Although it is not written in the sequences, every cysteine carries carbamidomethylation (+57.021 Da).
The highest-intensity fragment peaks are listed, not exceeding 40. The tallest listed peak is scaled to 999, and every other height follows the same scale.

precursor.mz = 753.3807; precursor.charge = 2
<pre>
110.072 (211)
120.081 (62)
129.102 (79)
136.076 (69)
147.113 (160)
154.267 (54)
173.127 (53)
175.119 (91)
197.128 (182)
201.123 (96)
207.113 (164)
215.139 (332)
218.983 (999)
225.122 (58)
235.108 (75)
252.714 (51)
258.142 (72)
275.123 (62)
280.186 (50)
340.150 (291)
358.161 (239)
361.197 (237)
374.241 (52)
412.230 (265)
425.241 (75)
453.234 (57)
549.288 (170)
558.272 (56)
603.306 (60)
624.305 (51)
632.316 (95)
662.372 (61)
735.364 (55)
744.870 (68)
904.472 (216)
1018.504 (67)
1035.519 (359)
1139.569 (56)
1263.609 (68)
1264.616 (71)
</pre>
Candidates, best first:
- EIDIMNQLHHQK [99%]
Mods: none; Chemical formula: C64H104N20O20S; Monoisotopic mass: 1504.7456 Da; Share of listed intensity explained: 50%; Bond coverage: 8 of 11; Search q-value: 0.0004; Protein match: Bent, isoform F (bt, D1YSG0); Residues: 8034-8045; Residues whose order the peaks leave open: E1-I2, N6-Q7, H10-Q11
Peak annotations:
y1	147.113
y3	412.230
y4	549.288
y5	662.372
y7	904.472
y8	1035.519
y10^2+	632.316
b3	358.161
y1-18	129.102
y2-17	258.142
b2-18	225.122
b3-18	340.150
b4-18	453.234
a2	215.139
prec-17^2+	744.870
internal HH	275.123
imm. H	110.072

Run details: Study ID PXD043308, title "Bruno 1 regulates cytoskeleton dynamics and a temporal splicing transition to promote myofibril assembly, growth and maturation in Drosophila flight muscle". Sample species: Drosophila melanogaster. The sample: material: flight muscle. The protease used was trypsin. Instrument: Q Exactive HF (fragmentation by HCD).